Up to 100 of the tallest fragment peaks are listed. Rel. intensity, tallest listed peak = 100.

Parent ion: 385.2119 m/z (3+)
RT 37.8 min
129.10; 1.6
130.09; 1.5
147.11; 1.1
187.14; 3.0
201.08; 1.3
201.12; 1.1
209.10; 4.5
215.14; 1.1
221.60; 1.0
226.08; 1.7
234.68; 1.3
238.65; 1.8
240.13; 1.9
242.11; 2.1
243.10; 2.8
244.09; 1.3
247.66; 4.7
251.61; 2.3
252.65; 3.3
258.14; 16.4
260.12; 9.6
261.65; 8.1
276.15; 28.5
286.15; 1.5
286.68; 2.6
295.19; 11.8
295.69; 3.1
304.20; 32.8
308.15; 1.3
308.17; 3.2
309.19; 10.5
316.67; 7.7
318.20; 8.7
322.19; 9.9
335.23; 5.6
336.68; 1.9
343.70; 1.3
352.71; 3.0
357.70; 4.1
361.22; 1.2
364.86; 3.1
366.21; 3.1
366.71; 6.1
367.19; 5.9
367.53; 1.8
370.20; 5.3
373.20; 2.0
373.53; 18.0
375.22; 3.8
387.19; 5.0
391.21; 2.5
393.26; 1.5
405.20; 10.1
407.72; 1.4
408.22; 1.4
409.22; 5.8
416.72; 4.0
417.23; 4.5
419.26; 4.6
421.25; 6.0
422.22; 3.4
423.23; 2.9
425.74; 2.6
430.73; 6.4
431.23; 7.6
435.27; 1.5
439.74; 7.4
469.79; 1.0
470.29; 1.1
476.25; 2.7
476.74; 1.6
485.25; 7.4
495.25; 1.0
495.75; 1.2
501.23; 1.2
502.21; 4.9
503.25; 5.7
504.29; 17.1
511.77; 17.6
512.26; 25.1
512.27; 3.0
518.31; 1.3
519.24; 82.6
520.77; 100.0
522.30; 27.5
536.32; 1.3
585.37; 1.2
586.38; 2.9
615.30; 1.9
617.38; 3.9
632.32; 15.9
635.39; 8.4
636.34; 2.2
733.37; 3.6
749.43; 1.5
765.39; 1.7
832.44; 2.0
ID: IAHVTLNEEK, probability 0.99
Elemental formula: C50H84N14O17 | Calculated mass: 1152.6139 Da | Bond coverage: 9 of 9 | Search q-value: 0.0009 | Source protein: Meprin A subunit alpha (Mep1a, P28825) | Order taken from the database: none
Fragment ions: y1 +K (147.11), y2 +E (276.15), y3 +E (405.20), y4 +N (519.24), y4++ (260.12), y5 +L (632.32), y5++ (316.67), y6 +T (733.37), y6++ (367.19), y7 +V (832.44), y7++ (416.72), y8++ +H (485.25), y9++ +A (520.77), b3 +IAH (322.19), b4 +V (421.25), b5 +T (522.30), b5++ (261.65), b6 +L (635.39), b6++ (318.20), b7 +N (749.43), b7++ (375.22), b8++ +E (439.74), y1-H2O (129.10), y1-NH3 (130.09), y2-H2O (258.14), y3-H2O (387.19), y4-H2O (501.23), y4-NH3 (502.21), y4-NH3++ (251.61), y5-NH3 (615.30), y5-NH3++ (308.15), y7-H2O++ (407.72), y8-H2O++ (476.25), y8-NH3++ (476.74), y9-H2O++ (511.77), y9-NH3++ (512.26), b5-H2O (504.29), b5-H2O++ (252.65), b6-H2O (617.38), b6-H2O++ (309.19), b7-H2O++ (366.21), b7-NH3++ (366.71), b8-H2O++ (430.73), b8-NH3++ (431.23), b9-H2O++ (495.25), b9-NH3++ (495.75), a4 (393.26), internal TL-CO (187.14), internal VT (201.12), internal AH (209.10), internal TL (215.14), internal NE-H2O (226.08), internal NE (244.09), internal AHV (308.17), internal AHVT (409.22), y7-H2O++ isotope (408.22)

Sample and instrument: The sample under study is from Mus musculus. The sample: genotype: humanized sickle cell disease (Townes); material: urinary exosomes. The peptides come from proteins digested with trypsin. Which instrument and fragmentation? LTQ Orbitrap and CID.